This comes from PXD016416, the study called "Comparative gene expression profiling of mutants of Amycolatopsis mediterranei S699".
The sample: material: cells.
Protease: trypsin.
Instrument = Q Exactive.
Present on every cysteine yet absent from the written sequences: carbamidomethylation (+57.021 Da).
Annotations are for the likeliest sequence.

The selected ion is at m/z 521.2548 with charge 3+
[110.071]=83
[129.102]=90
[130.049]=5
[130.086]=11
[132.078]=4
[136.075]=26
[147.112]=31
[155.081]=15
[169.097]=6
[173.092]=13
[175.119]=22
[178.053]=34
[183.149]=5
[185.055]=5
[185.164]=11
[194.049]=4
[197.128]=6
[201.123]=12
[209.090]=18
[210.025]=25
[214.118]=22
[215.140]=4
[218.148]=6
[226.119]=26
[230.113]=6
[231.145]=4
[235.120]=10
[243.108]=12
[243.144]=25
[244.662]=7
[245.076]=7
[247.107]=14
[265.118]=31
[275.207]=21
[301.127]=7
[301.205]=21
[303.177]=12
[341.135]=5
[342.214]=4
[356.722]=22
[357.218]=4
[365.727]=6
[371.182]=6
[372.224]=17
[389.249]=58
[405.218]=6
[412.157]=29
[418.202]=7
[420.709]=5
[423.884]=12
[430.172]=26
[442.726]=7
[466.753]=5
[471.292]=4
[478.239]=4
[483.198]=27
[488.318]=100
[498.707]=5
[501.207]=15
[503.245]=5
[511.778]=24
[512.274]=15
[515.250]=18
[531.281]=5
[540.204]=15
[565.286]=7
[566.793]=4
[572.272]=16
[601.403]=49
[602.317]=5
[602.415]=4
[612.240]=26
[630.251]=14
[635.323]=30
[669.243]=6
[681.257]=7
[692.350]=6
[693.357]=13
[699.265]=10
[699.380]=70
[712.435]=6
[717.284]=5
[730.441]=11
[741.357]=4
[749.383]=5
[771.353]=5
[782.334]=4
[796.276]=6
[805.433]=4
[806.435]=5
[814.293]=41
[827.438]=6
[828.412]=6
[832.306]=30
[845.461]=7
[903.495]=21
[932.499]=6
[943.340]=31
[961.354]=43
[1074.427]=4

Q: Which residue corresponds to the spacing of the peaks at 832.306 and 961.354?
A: The peaks are 129.048 apart, matching glutamate (E) with residue mass 129.043.

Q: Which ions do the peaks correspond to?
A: [(488.318, "y4"), (129.102, "y1-H2O"), (110.071, "Imm-H"), (389.249, "y3"), (601.403, "y5"), (961.354, "b8"), (814.293, "b7-H2O"), (265.118, "a2"), (943.340, "b8-H2O"), (147.112, "y1"), (832.306, "b7"), (635.323, "y11++"), (412.157, "b3-H2O"), (483.198, "b4-H2O"), (612.240, "b5-H2O"), (430.172, "b3"), (136.075, "Imm-Y"), (243.144, "int NK"), (356.722, "y6-H2O++"), (214.118, "int VN"), (275.207, "y2"), (301.205, "y5++"), (515.250, "prec-H2O+++"), (372.224, "y3-NH3"), (501.207, "b4"), (630.251, "b5"), (423.884, "y11+++"), (730.441, "y6"), (130.086, "y1-NH3"), (699.265, "b6-H2O"), (845.461, "y7"), (301.127, "int YH"), (245.076, "int DE"), (244.662, "y4++"), (932.499, "y8"), (365.727, "y6++"), (712.435, "y6-H2O"), (531.281, "y9++"), (717.284, "b6"), (466.753, "y8++"), (342.214, "int VNK"), (357.218, "y6-NH3++"), (1074.427, "b9"), (471.292, "y4-NH3"), (566.793, "y10++"), (478.239, "y12+++")]

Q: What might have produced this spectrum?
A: EYHAESDELVNKK - 99%